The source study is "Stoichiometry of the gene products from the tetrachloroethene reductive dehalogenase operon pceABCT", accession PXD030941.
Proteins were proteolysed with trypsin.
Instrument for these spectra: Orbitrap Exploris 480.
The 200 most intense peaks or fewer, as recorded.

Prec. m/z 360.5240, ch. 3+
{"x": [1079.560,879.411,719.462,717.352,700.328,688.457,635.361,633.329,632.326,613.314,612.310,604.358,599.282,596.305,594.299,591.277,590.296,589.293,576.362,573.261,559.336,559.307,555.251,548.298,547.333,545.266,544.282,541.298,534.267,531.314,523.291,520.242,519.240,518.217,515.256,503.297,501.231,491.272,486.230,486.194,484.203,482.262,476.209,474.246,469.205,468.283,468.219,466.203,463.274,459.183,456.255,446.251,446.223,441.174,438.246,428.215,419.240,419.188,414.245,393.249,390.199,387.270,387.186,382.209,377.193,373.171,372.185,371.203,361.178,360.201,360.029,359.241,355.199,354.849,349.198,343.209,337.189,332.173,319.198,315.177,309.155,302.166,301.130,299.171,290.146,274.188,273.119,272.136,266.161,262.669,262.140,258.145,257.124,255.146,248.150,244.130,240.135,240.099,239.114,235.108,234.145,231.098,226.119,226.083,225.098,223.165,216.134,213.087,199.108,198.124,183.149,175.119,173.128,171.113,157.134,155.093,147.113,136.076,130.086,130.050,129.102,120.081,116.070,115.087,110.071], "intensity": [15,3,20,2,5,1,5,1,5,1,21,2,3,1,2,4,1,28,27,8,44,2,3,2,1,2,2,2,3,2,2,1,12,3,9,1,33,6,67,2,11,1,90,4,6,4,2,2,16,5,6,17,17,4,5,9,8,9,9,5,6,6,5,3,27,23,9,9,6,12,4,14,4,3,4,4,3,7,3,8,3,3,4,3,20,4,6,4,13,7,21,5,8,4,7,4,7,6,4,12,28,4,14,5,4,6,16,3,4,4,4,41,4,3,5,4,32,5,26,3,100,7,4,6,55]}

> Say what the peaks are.
m/z 110.07: imm. H
m/z 175.12: y1
m/z 248.15: b2-H2O
m/z 266.16: b2
m/z 272.14: y2-H2O
m/z 273.12: y2-NH3
m/z 290.15: y2
m/z 299.17: internal QIG
m/z 354.85: prec-NH3+++
m/z 419.19: y3
m/z 428.22: internal QIGE
m/z 459.18: y4-NH3
m/z 463.27: a4
m/z 474.25: b4-NH3
m/z 476.21: y4
m/z 491.27: b4
m/z 576.36: a5
m/z 589.29: y5
m/z 590.30: y5 iso1
m/z 604.36: b5
m/z 700.33: y6-NH3
m/z 717.35: y6
m/z 1079.56: prec

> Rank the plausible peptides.
HKPQIGEDR (prob. 99%)